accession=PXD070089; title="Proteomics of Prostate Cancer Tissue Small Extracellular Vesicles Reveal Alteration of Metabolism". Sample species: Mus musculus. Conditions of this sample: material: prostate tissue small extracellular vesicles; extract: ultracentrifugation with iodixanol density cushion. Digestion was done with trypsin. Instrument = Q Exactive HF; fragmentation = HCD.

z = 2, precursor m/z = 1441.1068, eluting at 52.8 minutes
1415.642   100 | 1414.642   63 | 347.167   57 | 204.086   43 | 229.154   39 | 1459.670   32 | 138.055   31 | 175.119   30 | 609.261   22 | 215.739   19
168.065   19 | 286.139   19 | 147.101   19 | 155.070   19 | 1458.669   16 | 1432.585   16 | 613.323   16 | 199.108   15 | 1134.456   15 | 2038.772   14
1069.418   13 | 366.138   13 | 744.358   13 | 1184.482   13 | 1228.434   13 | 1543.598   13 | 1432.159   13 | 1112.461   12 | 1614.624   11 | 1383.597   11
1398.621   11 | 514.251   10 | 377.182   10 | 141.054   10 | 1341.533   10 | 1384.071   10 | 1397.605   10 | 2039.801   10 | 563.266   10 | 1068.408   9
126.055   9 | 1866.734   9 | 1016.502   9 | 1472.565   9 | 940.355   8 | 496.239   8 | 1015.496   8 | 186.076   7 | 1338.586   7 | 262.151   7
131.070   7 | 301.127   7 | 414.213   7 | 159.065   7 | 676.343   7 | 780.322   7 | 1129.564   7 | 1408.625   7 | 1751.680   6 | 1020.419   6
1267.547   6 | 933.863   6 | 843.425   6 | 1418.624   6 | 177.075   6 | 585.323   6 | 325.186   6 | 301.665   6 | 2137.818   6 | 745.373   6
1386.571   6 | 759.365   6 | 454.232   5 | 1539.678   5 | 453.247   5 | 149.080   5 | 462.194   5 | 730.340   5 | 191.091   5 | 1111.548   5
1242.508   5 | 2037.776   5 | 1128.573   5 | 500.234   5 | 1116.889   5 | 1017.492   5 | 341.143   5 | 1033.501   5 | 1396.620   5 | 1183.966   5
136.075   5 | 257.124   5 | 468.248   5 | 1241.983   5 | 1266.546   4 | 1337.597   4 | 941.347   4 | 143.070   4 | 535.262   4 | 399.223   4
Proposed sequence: DGLLDVMVGDN(deam)HAAMLC(cam)GAC(cam)GNFDGDR - 98%
Modified residues: deamidation on N11, carbamidomethylation on C17 and carbamidomethylation on C20
Mass error: +1.9 ppm
Explained intensity: 34%
Measured neutral mass: 2880.199 Da
Order not fixed by the main ion series: G2-L3, G9-D10, G18-A19, G21-N22, G25-D26
Labelled peaks: 347.167 (y3), 175.119 (y1), 609.261 (y5), 286.139 (b3), 1432.585 (p-17^2+), 613.323 (b6), 2038.772 (y19), 1069.418 (y20^2+), 744.358 (b7), 1184.482 (y22^2+), 1228.434 (y11), 1543.598 (y14), 1614.624 (y15), 1383.597 (y26^2+), 514.251 (b5), 1341.533 (y12), 1068.408 (y10), 1866.734 (y17), 1016.502 (b10 M+1), 1472.565 (y13), 940.355 (y8), 496.239 (b5-18), 1015.496 (b10), 1338.586 (b13), 780.322 (y7), 1751.680 (y16), 1267.547 (b12), 933.863 (y17^2+), 843.425 (b8), 585.323 (a6), 2137.818 (y20), 462.194 (y4), 1241.983 (y23^2+), 399.223 (b4)